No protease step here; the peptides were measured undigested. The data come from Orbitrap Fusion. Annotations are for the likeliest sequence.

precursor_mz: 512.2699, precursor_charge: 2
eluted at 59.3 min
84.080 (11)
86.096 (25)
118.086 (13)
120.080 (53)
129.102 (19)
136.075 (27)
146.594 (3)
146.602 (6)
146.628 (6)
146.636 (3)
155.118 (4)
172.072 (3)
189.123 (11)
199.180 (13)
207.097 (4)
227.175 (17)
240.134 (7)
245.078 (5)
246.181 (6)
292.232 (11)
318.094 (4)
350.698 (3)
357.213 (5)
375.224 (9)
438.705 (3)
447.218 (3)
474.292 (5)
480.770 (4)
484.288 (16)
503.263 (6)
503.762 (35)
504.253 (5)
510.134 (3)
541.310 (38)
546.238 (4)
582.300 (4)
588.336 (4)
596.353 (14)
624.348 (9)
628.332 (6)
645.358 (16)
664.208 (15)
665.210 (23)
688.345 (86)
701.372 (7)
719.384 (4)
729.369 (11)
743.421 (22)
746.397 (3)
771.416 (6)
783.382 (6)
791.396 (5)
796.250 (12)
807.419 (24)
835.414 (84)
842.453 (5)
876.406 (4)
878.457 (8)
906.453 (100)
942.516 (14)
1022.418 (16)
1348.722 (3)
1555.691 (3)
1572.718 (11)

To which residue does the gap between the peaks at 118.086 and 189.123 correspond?
The observed gap, 71.037, agrees with the residue mass of alanine (A), 71.037.

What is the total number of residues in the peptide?
9 residues in total.

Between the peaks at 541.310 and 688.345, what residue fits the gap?
With a residue mass of 147.035, methionine (M) with oxidation matches the gap of 147.035.

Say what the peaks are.
118.086 y1; 189.123 y2; 484.288 b4; 541.310 b5; 688.345 b6; 835.414 b7; 906.453 b8; 624.348 b6-CH4SO; 771.416 b7-CH4SO; 842.453 b8-CH4SO; 807.419 a7; 878.457 a8; 503.263 precursor-H2O^2; 86.096 imm L/I; 120.080 imm F

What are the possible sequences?
RIVDGM(ox)FAV
Reliability: high

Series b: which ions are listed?
b4, b5, b6, b7 and b8.